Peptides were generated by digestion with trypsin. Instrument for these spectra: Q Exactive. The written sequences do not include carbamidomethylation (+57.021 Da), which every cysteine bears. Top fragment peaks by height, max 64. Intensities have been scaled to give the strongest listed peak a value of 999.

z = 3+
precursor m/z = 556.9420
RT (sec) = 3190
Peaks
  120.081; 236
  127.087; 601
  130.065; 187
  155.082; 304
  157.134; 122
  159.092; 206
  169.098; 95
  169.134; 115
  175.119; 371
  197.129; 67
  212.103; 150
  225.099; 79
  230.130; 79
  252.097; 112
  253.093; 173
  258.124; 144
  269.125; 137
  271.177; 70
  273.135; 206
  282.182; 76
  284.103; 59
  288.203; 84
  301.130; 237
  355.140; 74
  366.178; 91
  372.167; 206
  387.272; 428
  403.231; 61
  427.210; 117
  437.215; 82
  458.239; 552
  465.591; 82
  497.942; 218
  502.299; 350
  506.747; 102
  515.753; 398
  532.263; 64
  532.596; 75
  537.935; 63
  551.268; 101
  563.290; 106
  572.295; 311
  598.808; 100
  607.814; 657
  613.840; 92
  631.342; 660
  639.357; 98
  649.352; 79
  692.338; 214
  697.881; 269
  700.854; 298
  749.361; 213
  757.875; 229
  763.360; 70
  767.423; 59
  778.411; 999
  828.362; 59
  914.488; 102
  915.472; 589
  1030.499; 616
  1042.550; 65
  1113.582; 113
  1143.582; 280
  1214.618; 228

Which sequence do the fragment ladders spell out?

Precursor m/z 556.9420 at 3+ works out to 1667.804 Da neutral mass.

We read the y series from the C-terminus, starting from water plus a proton (19.018):
y1 175.119: +156.101 = R
y2 288.203: +113.084 = L/I
y3 387.272: +99.069 = V
y4 502.299: +115.027 = D
y5 631.342: +129.043 = E
y6 778.411: +147.069 = F
y7 915.472: +137.061 = H
y8 1030.499: +115.027 = D
y9 1143.582: +113.083 = L/I
y10 1214.618: +71.036 = A
What is left from the last y ion to MH+: 454.19 = an open gap

For the b series, read from the N-terminus and start from a proton (1.007):
b2 155.082: +154.075 = a mass that would fit G + P
b3 269.125: +114.043 = N

The complement of y 1214.618 lies 186.08 from b 269.125: W

These singly charged ions give only part of the sequence: [154.075 Da]NWALDHFEDVLR. I and L are not distinguished.

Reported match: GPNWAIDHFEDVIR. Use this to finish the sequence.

- GP: calculated 154.074, observed 154.075
Peptide mass: 1667.806 Da (calculated).

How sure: confident
Assigned peaks:
175.119,y(1)
288.203,y(2)
387.272,y(3)
502.299,y(4)
631.342,y(5)
778.411,y(6)
915.472,y(7)
458.239,y(7)²⁺
1030.499,y(8)
515.753,y(8)²⁺
1143.582,y(9)
572.295,y(9)²⁺
1214.618,y(10)
607.814,y(10)²⁺
700.854,y(11)²⁺
757.875,y(12)²⁺
537.935,y(13)³⁺
155.082,b(2)
269.125,b(3)
271.177,y(2)-NH3
506.747,y(8)-H2O²⁺
563.290,y(9)-H2O²⁺
598.808,y(10)-H2O²⁺
692.338,y(11)-NH3²⁺
749.361,y(12)-NH3²⁺
252.097,b(3)-NH3
127.087,a(2)
551.268,prec-NH3³⁺
212.103,int(PN)
225.099,int(DH-CO)
230.130,int(WA-CO)
253.093,int(DH)
258.124,int(WA)
273.135,int(NW-CO)
301.130,int(NW)
366.178,int(IDH)
372.167,int(NWA)
437.215,int(AIDH)
120.081,Imm-F
159.092,Imm-W